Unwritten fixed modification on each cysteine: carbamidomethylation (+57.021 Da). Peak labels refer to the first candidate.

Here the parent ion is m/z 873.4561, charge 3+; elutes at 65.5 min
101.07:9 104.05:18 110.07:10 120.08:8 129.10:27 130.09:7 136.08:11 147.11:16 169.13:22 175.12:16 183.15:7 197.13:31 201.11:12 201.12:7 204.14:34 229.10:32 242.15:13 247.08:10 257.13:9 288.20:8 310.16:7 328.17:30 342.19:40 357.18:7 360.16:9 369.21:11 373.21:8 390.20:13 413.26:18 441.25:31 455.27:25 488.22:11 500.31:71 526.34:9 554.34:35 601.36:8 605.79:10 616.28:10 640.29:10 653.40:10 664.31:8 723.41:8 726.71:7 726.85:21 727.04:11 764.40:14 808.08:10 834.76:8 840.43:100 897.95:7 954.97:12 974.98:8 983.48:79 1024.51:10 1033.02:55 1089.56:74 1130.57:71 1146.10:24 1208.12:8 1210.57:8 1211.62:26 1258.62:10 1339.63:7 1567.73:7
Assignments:
y1 +K	147.11
y2 +G	204.14
y4 +GE	390.20
y6 +SY	640.29
y9 +REV	1024.51
y11 +GE	1210.57
y11(2+)	605.79
y13(2+) +LE	726.85
y14 +D	1567.73
y16(2+) +KV	897.95
y17(2+) +N	954.97
y18(2+) +G	983.48
y19(2+) +V	1033.02
y20(2+) +L	1089.56
y21(2+) +I	1146.10
y21(3+)	764.40
y22(2+) +M	1211.62
y22(3+)	808.08
y23(3+) +P	840.43
b2 +VP	197.13
b3 +M	328.17
b4 +I	441.25
b5 +L	554.34
b6 +V	653.40
b22(2+)	1208.12
y1-H2O	129.10
y1-NH3	130.09
y18-NH3(2+)	974.98
b3-H2O	310.16
a2	169.13
a4	413.26
a5	526.34
internal-PM-CO	201.11
internal-PM	229.10
internal-PMI	342.19
internal-PMIL	455.27
M immonium	104.05
Y immonium	136.08
Sequence: VPMILVGNKVDLEGEREVSYGEGK
Probability: 0.99
Error: +1.6 ppm
Cleavages seen: 16 of 23
Protein match: Ras-related protein Rap-2b (RAP2B, P61225)
Protein positions: 109-132
Protein's organism: Homo sapiens
Residues whose order the peaks leave open: K9-V10, L12-E13, G14-E15, R16-V18, S19-Y20, G21-E22

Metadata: Source species: Homo sapiens. Recorded for this sample: material: bladder tissue; method: LC-MS/MS, Q Exactive HF. Digestion: trypsin. Tandem mass spectra were obtained by HCD.